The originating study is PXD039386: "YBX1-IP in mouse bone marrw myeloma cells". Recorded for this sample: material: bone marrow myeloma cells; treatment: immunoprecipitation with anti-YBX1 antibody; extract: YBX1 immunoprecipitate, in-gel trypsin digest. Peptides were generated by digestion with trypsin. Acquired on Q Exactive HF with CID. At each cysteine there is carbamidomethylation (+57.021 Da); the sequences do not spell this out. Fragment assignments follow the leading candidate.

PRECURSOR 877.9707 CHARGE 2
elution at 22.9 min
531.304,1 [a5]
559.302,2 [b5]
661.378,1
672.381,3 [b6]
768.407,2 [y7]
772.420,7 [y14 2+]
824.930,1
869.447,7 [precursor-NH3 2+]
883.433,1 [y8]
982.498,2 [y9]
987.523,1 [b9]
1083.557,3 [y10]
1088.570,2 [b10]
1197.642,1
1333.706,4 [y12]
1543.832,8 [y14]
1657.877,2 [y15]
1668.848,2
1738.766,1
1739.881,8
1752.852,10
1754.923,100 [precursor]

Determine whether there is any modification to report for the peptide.
None.

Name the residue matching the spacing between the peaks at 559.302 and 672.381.
The interval measures 113.079 and matches leucine or isoleucine (L/I), residue mass 113.084.

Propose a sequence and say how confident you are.
PNPIHLTVDTGLQHGR
How sure: 99%
Competing matches: none close